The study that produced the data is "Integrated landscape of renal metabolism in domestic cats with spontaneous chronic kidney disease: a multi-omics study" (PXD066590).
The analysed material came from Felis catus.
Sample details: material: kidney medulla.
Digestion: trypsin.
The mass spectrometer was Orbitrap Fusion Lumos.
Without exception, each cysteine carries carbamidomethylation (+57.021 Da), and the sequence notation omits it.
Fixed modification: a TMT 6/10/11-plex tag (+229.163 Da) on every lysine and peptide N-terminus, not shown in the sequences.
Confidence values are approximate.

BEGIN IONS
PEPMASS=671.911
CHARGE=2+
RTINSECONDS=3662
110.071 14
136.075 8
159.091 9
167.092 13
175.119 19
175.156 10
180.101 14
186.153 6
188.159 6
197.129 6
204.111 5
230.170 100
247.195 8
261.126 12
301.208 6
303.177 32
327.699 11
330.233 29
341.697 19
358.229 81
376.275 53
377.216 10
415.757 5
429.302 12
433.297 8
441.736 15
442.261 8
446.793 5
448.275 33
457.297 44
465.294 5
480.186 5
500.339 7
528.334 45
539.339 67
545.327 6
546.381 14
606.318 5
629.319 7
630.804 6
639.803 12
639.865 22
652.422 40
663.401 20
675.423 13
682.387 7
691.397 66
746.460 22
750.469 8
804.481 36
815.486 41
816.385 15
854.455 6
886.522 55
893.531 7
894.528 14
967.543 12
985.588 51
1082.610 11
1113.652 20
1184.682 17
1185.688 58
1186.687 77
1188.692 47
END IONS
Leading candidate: QVAYIYK
Estimated probability: 0.99
Other contenders: none in contention
Modifications: only the fixed ones; Matched intensity: 53%; Backbone bonds with an ion: 6 of 6; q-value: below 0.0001; From protein: Adenylyl cyclase-associated protein (CAP1, A0ABI8AJ08); Protein positions: 353-359; Protein's organism: Felis catus; Precursor neutral mass: 1341.807 Da
Peaks accounted for: y1 at 376.275 | y2 at 539.339 | y3 at 652.422 | y4 at 815.486 | y5 at 886.522 | y6 at 985.588 | b1 at 358.229 | b2 at 457.297 | b3 at 528.334 | b4 at 691.397 | b5 at 804.481 | b6 at 967.543 | a1 at 330.233 | a2 at 429.302 | a3 at 500.339 | prec-NH3(2+) at 663.401 | imm(Y) at 136.075 | intact tag at 230.170